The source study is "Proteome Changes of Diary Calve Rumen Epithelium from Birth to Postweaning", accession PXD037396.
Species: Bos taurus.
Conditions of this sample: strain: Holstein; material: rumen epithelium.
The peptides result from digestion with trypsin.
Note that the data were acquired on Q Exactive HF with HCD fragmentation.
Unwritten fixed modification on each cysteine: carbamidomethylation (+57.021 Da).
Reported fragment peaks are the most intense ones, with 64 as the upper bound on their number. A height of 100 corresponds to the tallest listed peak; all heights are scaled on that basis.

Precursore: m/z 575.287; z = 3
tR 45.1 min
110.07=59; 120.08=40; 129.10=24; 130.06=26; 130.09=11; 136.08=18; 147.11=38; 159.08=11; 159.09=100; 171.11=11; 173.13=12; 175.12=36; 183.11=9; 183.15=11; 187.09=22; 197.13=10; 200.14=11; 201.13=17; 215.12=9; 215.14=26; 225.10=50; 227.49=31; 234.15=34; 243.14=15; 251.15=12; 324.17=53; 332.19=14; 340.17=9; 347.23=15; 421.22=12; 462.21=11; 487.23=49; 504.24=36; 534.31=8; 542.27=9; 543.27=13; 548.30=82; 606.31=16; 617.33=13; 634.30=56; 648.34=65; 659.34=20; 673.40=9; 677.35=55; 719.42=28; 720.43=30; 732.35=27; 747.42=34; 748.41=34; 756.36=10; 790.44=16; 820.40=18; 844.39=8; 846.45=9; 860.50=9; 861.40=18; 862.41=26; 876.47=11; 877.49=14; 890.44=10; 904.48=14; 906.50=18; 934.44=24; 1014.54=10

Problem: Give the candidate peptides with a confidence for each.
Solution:
  SHVYFWNLEGGSLSK (prob. 0.99)

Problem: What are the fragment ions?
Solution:
147.11: y1
234.15: y2
347.23: y3
548.30: y6
677.35: y7
904.48: y9
225.10: b2
324.17: b3
487.23: b4
634.30: b5
129.10: y1-H2O
130.09: y1-NH3
659.34: y7-H2O
173.13: internal-SL-CO
183.11: internal-SL-H2O
201.13: internal-SL
110.07: immonium H
120.08: immonium F
136.08: immonium Y
159.09: immonium W